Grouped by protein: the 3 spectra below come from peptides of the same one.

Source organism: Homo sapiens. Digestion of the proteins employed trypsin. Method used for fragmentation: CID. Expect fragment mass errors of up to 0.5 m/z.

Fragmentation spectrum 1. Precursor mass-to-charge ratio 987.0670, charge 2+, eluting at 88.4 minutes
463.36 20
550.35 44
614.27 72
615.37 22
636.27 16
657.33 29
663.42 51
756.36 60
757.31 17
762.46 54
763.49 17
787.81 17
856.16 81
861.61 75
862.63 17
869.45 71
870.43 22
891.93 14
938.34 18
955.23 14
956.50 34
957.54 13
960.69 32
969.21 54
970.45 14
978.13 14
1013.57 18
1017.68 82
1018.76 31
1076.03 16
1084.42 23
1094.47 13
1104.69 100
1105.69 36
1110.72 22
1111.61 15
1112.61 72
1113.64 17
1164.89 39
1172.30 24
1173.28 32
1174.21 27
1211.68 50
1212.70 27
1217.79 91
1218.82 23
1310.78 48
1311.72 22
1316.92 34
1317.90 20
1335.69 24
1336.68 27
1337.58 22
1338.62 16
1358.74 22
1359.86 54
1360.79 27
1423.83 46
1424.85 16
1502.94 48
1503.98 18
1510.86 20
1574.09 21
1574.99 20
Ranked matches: {"VYHAGEVLSGVVVISSK[TMT6plex]": "99%"}
Peak assignments:
- y9, 1104.69
- y10, 1217.79
- y8, 1017.68
- y15 2+, 856.16
- y6, 861.61
- b11, 1112.61
- b8, 869.45
- b7, 756.36
- y5, 762.46
- y4, 663.42
- b12, 1211.68
- b13, 1310.78
- y13, 1502.94
- b14, 1423.83
- y3, 550.35
- y9 isotope, 1105.69
- y11, 1316.92
- b9, 956.50
- y7, 960.69
- y8 isotope, 1018.76
- b6, 657.33
- b12 isotope, 1212.70
- y10 isotope, 1218.82
- b8 isotope, 870.43
- b13 isotope, 1311.72
- y14, 1574.09
- y14 isotope, 1574.99
- b15, 1510.86
- y2, 463.36
- y11 isotope, 1317.90
- b10, 1013.57
- y13 isotope, 1503.98
- b11 isotope, 1113.64
- y5 isotope, 763.49
- y6 isotope, 862.63
- b7 isotope, 757.31
- b14 isotope, 1424.85
- precursor-H2O 2+, 978.13
- b9 isotope, 957.54

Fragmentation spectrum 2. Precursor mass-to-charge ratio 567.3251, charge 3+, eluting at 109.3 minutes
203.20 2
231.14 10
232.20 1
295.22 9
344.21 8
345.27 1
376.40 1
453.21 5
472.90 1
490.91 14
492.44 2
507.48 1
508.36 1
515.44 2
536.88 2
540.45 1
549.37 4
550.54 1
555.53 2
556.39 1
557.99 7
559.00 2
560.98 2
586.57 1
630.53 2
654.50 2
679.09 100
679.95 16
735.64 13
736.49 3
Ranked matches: {"TEIPFEFPLHLK[TMT6plex]": "99%"}
Peak assignments:
- y9 2+, 679.09
- y10 3+, 490.91
- y10 2+, 735.64
- b2, 231.14
- b3, 344.21
- y9 3+, 453.21
- y6 2+, 492.44

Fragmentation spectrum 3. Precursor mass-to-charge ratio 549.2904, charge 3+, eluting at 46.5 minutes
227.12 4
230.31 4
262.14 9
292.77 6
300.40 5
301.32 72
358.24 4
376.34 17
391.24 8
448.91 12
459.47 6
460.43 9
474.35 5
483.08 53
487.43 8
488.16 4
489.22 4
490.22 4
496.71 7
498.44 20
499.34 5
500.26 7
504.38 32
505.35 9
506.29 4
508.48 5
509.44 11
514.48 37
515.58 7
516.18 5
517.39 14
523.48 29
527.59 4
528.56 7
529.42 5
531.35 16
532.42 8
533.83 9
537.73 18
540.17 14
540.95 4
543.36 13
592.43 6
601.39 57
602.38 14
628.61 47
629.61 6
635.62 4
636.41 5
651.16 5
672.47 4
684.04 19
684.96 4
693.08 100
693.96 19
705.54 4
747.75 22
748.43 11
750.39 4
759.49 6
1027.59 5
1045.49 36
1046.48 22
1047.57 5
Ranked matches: {"TC[Carbamidomethyl]EFIVHSAPQK[TMT6plex]": "99%"}
Peak assignments:
- y10 2+, 693.08
- y3 2+, 301.32
- y3, 601.39
- y9 2+, 628.61
- b9-H2O 2+, 514.48
- b9, 1045.49
- y2, 504.38
- b9 2+, 523.48
- b9 isotope, 1046.48
- y7 2+, 498.44
- y10-H2O 2+, 684.04
- y1, 376.34
- y3 isotope, 602.38
- precursor-H2O 3+, 543.36
- y6 2+, 448.91
- b2, 262.14
- y2 isotope, 505.35
- b3, 391.24
- y5, 759.49
- b5, 651.16
- y4, 672.47
- b6, 750.39

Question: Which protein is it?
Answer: Vacuolar protein sorting-associated protein 26C (VPS26C, O14972).

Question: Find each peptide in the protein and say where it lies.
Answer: VYHAGEVLSGVVVISSK (15-31), TEIPFEFPLHLK (89-100), TCEFIVHSAPQK (136-147).

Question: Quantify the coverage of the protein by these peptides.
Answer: Together they cover 41 out of 297 residues (14%).